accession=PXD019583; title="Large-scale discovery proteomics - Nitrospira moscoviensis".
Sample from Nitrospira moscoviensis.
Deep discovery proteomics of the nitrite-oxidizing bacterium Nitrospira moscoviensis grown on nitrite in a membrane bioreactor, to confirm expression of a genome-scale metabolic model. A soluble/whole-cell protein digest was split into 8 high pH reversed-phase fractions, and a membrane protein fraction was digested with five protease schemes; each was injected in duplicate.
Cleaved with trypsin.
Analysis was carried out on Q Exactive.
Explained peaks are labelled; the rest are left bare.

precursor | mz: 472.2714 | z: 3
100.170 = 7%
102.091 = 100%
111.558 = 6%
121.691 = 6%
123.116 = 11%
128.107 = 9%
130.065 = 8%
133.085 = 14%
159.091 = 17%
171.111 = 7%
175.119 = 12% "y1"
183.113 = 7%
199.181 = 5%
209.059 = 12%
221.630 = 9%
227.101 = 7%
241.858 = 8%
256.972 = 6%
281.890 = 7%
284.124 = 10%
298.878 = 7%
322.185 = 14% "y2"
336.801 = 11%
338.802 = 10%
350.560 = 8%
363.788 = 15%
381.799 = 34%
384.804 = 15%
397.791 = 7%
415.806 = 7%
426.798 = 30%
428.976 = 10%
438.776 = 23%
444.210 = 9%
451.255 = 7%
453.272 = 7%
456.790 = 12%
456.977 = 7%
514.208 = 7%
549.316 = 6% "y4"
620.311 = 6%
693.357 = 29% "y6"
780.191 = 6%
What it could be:
#1 VGPELLIGSNIFR 0.90
Modified residues: none
Chemical formula: C65H107N17O18
Calculated mass: 1413.7980 Da
Precursor mass error: -4.0 ppm
From protein: Uncharacterized protein (NITMOv2_4308, A0A0K2GII8)
Residues: 27-39
Protein's organism: Nitrospira moscoviensis
Order taken from the database: V1-I7, G8-S9, N10-I11